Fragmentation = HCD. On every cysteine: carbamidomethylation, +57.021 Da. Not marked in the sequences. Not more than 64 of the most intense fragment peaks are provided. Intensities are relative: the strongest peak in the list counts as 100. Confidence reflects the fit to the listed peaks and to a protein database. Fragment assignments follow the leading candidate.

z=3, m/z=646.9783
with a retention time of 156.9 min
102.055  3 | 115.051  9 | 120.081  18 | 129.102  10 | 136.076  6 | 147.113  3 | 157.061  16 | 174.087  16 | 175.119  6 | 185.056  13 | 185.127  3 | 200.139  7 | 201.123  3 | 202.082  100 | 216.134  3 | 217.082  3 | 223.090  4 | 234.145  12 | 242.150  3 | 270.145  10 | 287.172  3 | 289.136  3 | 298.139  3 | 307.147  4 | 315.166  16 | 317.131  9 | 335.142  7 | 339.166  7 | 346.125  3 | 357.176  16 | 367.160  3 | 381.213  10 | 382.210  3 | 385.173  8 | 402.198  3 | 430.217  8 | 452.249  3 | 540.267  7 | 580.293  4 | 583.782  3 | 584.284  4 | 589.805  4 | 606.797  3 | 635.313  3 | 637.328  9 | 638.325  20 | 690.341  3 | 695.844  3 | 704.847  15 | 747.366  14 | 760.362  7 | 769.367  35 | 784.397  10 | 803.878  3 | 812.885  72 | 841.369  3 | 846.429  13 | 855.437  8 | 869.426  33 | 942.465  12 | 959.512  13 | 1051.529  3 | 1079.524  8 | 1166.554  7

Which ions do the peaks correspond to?
ion	m/z
Imm-E	102.06
Imm-F	120.08
y1-H2O	129.10
y1	147.11
a2	174.09
b2-NH3	185.06
internal-LS	201.12
b2	202.08
y2-H2O	216.13
internal-SE	217.08
y2	234.15
a3	287.17
b3-NH3	298.14
b3	315.17
internal-SEE	346.13
y3	381.21
b4-NH3	385.17
b4	402.20
y4	452.25
y10²⁺	540.27
y11²⁺	583.78
y11²⁺+i	584.28
y6	637.33
y13-H2O²⁺	695.84
y13²⁺	704.85
y14-H2O²⁺	760.36
y14²⁺	769.37
y7	784.40
y15-H2O²⁺	803.88
y15²⁺	812.89
y8	855.44
y16²⁺	869.43
y9	942.47
y10	1079.52
y11	1166.55

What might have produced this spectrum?
#1 SNLSEELSHSAFGQAFSK 0.99

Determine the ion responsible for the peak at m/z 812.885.
The ion observed at m/z 812.885 is y15²⁺. It represents the last 15 residues (SEELSHSAFGQAFSK), charge 2+.

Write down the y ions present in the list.
y1, y2, y3, y4, y6, y7, y8, y9, y10, y11, y13, y14, y15 and y16.